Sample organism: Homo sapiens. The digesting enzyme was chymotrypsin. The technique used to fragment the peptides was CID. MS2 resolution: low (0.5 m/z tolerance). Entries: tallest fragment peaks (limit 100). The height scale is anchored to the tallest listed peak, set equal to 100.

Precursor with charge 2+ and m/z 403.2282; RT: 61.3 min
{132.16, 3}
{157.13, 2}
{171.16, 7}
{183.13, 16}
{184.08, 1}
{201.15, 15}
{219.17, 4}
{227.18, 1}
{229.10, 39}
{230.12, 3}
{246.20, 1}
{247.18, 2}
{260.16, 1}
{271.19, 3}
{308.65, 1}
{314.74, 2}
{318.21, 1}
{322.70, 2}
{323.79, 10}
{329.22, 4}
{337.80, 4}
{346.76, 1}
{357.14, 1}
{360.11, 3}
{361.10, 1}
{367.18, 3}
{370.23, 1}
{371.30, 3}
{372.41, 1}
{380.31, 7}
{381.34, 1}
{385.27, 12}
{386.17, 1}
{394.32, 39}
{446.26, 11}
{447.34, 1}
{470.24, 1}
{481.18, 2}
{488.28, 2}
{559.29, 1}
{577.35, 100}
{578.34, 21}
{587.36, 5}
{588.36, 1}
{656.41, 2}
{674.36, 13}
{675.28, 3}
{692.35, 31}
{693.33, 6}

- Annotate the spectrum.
  132.16 -> y1, 201.15 -> a2 or y2-H2O, 219.17 -> y2, 229.10 -> b2, 360.11 -> b3, 361.10 -> b3 13C, 394.32 -> parent-H2O++, 446.26 -> y4, 447.34 -> y4 13C, 577.35 -> y5, 578.34 -> y5 13C, 587.36 -> b5, 588.36 -> b5 13C, 656.41 -> b6-H2O, 674.36 -> b6, 692.35 -> y6, 693.33 -> y6 13C

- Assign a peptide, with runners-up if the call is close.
  LDMKVSL
Match confidence: 99%

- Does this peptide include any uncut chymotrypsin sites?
  The peptide has 1, after L1.

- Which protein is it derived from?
  Pancreatic secretory granule membrane major glycoprotein GP2 (GP2, P55259), residues 324 to 330; number of other genes with the same peptide: 1.

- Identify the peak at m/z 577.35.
  Ion y5 is the peak at m/z 577.35: the last 5 residues (MKVSL), charge 1+.

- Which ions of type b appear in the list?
  b2, b3, b5 and b6.